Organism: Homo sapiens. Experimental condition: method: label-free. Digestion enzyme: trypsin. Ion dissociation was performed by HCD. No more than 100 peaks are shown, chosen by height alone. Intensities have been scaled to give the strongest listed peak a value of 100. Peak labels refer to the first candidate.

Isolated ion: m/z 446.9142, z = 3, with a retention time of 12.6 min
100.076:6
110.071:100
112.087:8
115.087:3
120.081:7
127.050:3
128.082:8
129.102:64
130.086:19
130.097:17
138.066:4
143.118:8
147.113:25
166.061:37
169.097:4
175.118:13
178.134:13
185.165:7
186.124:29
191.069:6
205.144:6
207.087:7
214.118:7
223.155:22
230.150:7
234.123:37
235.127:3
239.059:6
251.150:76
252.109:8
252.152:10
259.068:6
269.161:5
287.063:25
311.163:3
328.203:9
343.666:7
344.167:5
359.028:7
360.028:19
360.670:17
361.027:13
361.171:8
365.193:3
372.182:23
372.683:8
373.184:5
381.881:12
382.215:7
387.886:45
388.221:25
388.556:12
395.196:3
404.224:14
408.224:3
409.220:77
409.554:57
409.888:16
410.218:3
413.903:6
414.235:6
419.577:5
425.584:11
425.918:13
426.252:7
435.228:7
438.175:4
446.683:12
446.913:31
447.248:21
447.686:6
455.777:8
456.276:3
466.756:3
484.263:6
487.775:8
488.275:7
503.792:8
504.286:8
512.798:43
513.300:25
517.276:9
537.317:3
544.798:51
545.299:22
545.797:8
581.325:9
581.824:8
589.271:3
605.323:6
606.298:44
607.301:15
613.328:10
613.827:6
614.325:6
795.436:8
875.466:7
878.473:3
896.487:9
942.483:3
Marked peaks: 110.071 is immonium H, 112.087 is immonium R-NH3, 129.102 is y1-H2O, 130.086 is y1-NH3, 147.113 is y1, 223.155 is a2, 230.150 is y2-CH4SO, 251.150 is b2, 252.152 is b2 13C, 365.193 is b3, 395.196 is y3, 409.220 is y10+++, 409.554 is y10+++ 13C, 409.888 is y10+++ 13C2, 410.218 is y10+++ 13C3, 425.584 is p-CH4SO+++, 425.918 is p-CH4SO+++ 13C, 426.252 is p-CH4SO+++ 13C2, 446.913 is p+++, 447.248 is p+++ 13C, 455.777 is y8-CH4SO++, 456.276 is y8-CH4SO++ 13C, 484.263 is int. NVNR, 487.775 is y8++, 488.275 is y8++ 13C, 512.798 is y9-CH4SO++, 513.300 is y9-CH4SO++ 13C, 544.798 is y9++, 545.299 is y9++ 13C, 545.797 is y9++ 13C2, 581.325 is y10-CH4SO++, 581.824 is y10-CH4SO++ 13C, 613.328 is y10++, 613.827 is y10++ 13C, 614.325 is y10++ 13C2, 875.466 is y7
Possible peptides:
1. LHNVNRPLTM[Oxidation]K, secure, 99%
Modifications: oxidation on M10
Formula: C57H99N19O16S
Monoisotopic mass: 1337.7238 Da
Error: -2.3 ppm
Measured neutral mass: 1337.721 Da